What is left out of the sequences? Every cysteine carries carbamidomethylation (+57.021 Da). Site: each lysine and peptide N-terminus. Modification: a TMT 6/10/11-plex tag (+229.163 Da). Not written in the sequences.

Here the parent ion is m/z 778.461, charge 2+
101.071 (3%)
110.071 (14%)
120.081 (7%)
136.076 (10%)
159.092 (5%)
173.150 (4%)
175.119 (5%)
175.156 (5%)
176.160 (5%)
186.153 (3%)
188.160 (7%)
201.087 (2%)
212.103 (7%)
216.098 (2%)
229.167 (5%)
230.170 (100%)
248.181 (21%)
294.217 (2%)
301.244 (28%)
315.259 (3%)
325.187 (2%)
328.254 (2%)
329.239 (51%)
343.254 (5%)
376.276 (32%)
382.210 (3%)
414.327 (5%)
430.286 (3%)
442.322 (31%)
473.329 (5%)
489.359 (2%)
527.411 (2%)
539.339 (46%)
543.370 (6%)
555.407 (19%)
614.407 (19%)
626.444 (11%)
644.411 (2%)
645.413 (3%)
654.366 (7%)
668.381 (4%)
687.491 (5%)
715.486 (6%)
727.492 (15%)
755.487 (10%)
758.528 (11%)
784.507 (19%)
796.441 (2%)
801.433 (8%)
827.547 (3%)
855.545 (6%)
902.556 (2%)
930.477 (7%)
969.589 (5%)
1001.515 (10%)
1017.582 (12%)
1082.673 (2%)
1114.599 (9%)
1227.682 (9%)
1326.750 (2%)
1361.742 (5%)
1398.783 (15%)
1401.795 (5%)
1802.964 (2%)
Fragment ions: 376.276: y1 +K | 539.339: y2 +Y | 654.366: y3 +D | 801.433: y4 +F | 930.477: y5 +E | 1001.515: y6 +A | 1114.599: y7 +L | 1227.682: y8 +I | 329.239: b1 +V | 442.322: b2 +I | 555.407: b3 +L | 626.444: b4 +A | 755.487: b5 +E | 902.556: b6 +F | 1017.582: b7 +D | 301.244: a1 | 414.327: a2 | 527.411: a3 | 727.492: a5 | 201.087: internal-AE | 120.081: imm(F) | 136.076: imm(Y) | 230.170: whole tag
Sequence: VILAEFDYK, probability 99%
Chemical formula: C69[13C]8H120N12[15N]2O19 | Matched intensity: 65% | Cleavages seen: 8 of 8 | Protein match: Sulfide:quinone oxidoreductase, mitochondrial (SQOR, Q9Y6N5) | Location: 388-396 | Measured neutral mass: 1554.907 Da | Order not fixed by the main ion series: none

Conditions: Species: Homo sapiens. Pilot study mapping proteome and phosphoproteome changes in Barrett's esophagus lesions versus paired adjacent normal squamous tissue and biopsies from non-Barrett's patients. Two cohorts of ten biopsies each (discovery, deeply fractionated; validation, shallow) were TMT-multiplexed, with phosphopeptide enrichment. The peptides come from proteins digested with trypsin. MS instrument: Q Exactive HF-X. Note that fragments of known charge are reported as if singly charged.